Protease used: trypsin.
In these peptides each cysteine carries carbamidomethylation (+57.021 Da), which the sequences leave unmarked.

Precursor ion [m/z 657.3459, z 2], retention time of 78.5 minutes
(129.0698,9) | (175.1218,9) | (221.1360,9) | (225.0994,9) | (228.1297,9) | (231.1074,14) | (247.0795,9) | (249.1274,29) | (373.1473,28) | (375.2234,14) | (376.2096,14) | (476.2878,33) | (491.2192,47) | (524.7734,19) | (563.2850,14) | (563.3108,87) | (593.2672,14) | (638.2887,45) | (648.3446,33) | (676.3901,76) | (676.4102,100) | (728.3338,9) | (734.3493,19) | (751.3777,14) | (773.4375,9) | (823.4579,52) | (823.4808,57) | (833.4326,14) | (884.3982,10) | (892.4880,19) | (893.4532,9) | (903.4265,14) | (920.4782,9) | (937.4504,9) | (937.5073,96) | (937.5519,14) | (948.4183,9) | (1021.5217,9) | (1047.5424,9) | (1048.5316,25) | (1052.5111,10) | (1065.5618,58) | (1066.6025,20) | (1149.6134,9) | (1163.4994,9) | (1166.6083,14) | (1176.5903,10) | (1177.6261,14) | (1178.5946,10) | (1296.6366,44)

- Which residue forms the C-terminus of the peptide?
  Arginine, i.e. R.

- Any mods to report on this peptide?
  Modifications to report: none.

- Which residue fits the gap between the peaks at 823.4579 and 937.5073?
  The gap is 114.0494, which matches asparagine (N), residue mass 114.0429.

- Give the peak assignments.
  175.1218 → y1 +R
476.2878 → y4 +TTV
563.3108 → y5 +S
676.3901 → y6 +L
823.4579 → y7 +F
937.5073 → y8 +N
1065.5618 → y9 +Q
1166.6083 → y10 +T
249.1274 → b2 +FT
491.2192 → b4 +QN
638.2887 → b5 +F
751.3777 → b6 +L
920.4782 → y8-NH3
1047.5424 → y9-H2O
1048.5316 → y9-NH3
524.7734 → y9-NH3++
231.1074 → b2-H2O
734.3493 → b6-NH3
648.3446 → parent-H2O++

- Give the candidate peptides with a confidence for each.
  FTQNFLSTTVR, 99%